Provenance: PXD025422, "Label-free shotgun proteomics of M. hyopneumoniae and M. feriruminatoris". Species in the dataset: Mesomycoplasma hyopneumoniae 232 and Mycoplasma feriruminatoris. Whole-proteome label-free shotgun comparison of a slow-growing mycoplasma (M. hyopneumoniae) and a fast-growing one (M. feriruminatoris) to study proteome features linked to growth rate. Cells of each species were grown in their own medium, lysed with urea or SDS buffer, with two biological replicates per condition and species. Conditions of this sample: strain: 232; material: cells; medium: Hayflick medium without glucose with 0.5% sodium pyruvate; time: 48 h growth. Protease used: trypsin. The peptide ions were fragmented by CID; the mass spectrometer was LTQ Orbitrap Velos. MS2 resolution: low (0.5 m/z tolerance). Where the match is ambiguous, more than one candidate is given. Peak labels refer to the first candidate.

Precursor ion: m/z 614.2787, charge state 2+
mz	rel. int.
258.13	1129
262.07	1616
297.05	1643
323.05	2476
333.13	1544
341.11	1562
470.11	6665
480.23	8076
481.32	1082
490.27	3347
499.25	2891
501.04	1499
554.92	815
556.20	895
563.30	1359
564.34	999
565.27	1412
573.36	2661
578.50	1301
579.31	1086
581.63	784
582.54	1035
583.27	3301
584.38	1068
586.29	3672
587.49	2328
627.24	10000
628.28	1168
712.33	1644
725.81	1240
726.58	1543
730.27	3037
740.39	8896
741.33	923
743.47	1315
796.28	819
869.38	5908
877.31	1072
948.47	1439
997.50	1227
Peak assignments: 262.07 y2; 333.13 y3; 480.23 y4; 627.24 y5; 740.39 y6; 869.38 y7; 997.50 y8; 499.25 y8^2; 341.11 b3-H2O; 470.11 b4-H2O; 583.27 b5-H2O; 730.27 b6-H2O; 877.31 b7-H2O; 948.47 b8-H2O; 481.32 y4 M+1; 584.38 b5-H2O M+1; 628.28 y5 M+1; 741.33 y6 M+1
Peptide matches:
1. ETQELM(+15.99)FADK	90%
PTMs: oxidation on M6; Formula: C52H82N12O20S; Precursor mass error: -4.9 ppm; Matched intensity: 64%; Bond coverage: 7 of 9; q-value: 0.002; Protein match: DNA-directed RNA polymerase subunit beta' (rpoC, Q5ZZS2); Protein's organism: Mesomycoplasma hyopneumoniae; Residues whose order the peaks leave open: E1-T2, D9-K10